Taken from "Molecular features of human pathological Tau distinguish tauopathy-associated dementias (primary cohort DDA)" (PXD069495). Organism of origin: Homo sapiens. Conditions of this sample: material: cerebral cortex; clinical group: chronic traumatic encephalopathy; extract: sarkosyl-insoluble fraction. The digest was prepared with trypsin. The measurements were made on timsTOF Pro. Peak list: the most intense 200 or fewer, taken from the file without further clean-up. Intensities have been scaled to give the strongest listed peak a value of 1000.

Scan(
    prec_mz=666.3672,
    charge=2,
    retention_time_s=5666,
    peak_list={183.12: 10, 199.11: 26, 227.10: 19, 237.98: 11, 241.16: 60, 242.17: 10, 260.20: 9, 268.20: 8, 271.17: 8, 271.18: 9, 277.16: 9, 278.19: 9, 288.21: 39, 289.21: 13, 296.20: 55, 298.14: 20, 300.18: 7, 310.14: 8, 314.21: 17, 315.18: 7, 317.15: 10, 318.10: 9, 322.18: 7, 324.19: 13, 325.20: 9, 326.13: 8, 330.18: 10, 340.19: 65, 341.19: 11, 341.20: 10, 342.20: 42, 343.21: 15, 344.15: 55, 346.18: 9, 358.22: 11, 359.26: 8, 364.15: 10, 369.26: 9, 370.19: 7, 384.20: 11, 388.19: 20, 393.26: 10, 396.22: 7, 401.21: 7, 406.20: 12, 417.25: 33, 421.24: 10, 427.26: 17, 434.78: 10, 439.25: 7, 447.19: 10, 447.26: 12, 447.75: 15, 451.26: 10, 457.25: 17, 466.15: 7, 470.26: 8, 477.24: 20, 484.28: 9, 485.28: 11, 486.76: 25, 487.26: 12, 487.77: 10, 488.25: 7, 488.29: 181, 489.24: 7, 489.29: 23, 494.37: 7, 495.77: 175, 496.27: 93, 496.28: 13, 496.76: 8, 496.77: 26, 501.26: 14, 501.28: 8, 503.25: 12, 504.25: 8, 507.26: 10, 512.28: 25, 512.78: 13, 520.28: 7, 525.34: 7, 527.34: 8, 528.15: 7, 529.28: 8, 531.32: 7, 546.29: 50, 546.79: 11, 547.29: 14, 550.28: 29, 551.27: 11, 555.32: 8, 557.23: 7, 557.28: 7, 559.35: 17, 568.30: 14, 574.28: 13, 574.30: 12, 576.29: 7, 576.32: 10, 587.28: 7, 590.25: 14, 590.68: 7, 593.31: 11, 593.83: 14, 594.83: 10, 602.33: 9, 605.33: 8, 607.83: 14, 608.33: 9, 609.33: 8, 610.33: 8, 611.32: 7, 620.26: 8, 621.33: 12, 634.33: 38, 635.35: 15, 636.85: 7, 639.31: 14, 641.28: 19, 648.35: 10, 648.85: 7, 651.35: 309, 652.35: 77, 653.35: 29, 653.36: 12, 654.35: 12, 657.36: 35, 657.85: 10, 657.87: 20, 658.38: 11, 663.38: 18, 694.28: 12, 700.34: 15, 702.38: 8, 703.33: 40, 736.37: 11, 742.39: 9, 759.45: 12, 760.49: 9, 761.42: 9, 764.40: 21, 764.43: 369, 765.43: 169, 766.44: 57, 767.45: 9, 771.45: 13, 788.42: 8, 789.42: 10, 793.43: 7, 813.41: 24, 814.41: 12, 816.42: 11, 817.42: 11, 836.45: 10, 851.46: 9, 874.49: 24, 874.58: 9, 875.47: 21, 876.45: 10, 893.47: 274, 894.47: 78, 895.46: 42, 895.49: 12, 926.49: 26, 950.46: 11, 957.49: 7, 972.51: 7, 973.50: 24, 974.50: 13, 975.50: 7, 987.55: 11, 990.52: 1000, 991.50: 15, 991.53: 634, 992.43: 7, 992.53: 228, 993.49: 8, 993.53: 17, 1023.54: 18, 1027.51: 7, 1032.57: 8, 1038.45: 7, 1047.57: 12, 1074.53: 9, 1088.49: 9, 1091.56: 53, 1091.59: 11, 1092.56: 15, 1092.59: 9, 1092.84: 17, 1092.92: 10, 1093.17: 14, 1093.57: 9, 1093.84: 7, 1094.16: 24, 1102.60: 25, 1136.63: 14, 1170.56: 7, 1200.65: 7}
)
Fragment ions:
288.21  y_2
417.25  y_3
488.29  y_4
651.35  y_5
764.43  y_6
893.47  y_7
990.52  y_8
495.77  y_8++
1091.56  y_9
546.29  y_9++
241.16  b_2
342.20  b_3
439.25  b_4
568.30  b_5
271.18  y_2-NH3
634.33  y_5-NH3
875.47  y_7-H2O
876.45  y_7-NH3
972.51  y_8-H2O
973.50  y_8-NH3
486.76  y_8-H2O++
593.83  y_10-H2O++
324.19  b_3-H2O
421.24  b_4-H2O
550.28  b_5-H2O
663.38  b_6-H2O
314.21  a_3
657.36  p-H2O++
657.85  p-NH3++
227.10  internal-PE
340.19  internal-PEL
388.19  internal-ELY-H2O
406.20  internal-ELY
703.33  internal-PELYAE
289.21  y_2 iso1
341.19  internal-PEL iso1
343.21  b_3 iso1
487.26  y_8-H2O++ iso1
487.77  y_8-H2O++ iso2
496.27  y_8++ iso1
496.77  y_8++ iso2
546.79  y_9++ iso1
547.29  y_9++ iso2
652.35  y_5 iso1
653.36  y_5 iso2
657.87  p-H2O++ iso1
765.43  y_6 iso1
766.44  y_6 iso2
894.47  y_7 iso1
974.50  y_8-NH3 iso1
975.50  y_8-NH3 iso2
991.53  y_8 iso1
992.53  y_8 iso2
993.53  y_8 iso3
1092.56  y_9 iso1
Candidates, best first:
1. [Formyl]-VLTPELYAELR, favoured
Precursor neutral mass: 1330.720 Da